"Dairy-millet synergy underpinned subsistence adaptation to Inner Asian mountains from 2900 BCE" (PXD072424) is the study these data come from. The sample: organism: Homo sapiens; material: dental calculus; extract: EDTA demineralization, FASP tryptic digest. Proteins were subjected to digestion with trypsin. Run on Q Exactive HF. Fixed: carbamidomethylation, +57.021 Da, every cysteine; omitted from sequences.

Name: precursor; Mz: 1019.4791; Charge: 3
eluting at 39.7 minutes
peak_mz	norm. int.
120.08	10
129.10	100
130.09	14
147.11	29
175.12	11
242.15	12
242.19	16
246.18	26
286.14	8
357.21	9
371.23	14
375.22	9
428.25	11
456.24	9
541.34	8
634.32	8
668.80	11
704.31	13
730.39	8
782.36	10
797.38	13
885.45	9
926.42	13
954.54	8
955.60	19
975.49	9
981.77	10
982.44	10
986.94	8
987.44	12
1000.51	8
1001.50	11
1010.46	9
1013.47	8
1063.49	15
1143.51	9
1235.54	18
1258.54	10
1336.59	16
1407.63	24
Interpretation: IKEGLTETTFEEDGVATGN[Deamidated]HEYCVEVK - very high, 98%
Modified residues: deamidation on N19
Molecular formula: C131H202N32O50S
Calculated mass: 3055.3968 Da
Error: +6.1 ppm
Matched intensity: 74%
Bond coverage: 17 of 26
Peak labels: y1 (147.11); y2 (246.18); y3 (375.22); y5 (634.32); y6 (797.38); y7 (926.42); y8 (1063.49); y10 (1235.54); y11 (1336.59); y11++ (668.80); y12 (1407.63); y12++ (704.31); y14++ (782.36); y20++ (1143.51); y22++ (1258.54); y26+++ (981.77); b2 (242.19); b3 (371.23); b4 (428.25); b5 (541.34); y1-H2O (129.10); y1-NH3 (130.09); y3-H2O (357.21); p-H2O+++ (1013.47); imm(F) (120.08)